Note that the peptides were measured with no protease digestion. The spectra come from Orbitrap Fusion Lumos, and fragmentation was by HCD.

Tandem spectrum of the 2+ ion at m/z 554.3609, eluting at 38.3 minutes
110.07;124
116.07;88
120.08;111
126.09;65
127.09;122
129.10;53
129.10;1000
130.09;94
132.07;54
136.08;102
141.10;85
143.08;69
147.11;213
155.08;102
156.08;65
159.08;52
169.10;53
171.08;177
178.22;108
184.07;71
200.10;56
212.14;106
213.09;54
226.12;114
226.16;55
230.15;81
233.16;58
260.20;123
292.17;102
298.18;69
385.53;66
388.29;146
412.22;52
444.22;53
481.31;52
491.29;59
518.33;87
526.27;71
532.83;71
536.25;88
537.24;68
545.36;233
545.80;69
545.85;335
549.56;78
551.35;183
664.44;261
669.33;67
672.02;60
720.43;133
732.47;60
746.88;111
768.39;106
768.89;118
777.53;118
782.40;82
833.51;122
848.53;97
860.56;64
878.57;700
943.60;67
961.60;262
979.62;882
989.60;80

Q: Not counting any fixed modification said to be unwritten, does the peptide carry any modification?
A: No modification to report.

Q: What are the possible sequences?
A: KTTILYKLK - fairly confident; alternatively KTTLLYKLK - doubtful
Mass alone cannot separate the I and L versions.

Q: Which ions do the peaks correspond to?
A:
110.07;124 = ?
116.07;88 = ?
120.08;111 = ?
126.09;65 = ?
127.09;122 = ?
129.10;53 = ?
129.10;1000 = y1-H2O
130.09;94 = y1-NH3
132.07;54 = ?
136.08;102 = Imm-Y
141.10;85 = ?
143.08;69 = ?
147.11;213 = y1
155.08;102 = ?
156.08;65 = ?
159.08;52 = ?
169.10;53 = ?
171.08;177 = ?
178.22;108 = ?
184.07;71 = ?
200.10;56 = ?
212.14;106 = b2-H2O
213.09;54 = ?
226.12;114 = ?
226.16;55 = ?
230.15;81 = b2
233.16;58 = ?
260.20;123 = y2
292.17;102 = int(YK)
298.18;69 = ?
385.53;66 = ?
388.29;146 = y3
412.22;52 = ?
444.22;53 = ?
481.31;52 = b8++
491.29;59 = ?
518.33;87 = int(ILYK)
526.27;71 = ?
532.83;71 = ?
536.25;88 = ?
537.24;68 = ?
545.36;233 = precursor-H2O++
545.80;69 = ?
545.85;335 = precursor-NH3++
549.56;78 = ?
551.35;183 = y4
664.44;261 = y5
669.33;67 = ?
672.02;60 = ?
720.43;133 = b6
732.47;60 = ?
746.88;111 = ?
768.39;106 = ?
768.89;118 = ?
777.53;118 = y6
782.40;82 = ?
833.51;122 = ?
848.53;97 = b7
860.56;64 = y7-H2O
878.57;700 = y7
943.60;67 = b8-H2O
961.60;262 = b8
979.62;882 = y8
989.60;80 = ?

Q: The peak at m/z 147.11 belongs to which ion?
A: m/z 147.11 is assigned as y1, that is, the last residue (K), charge 1+.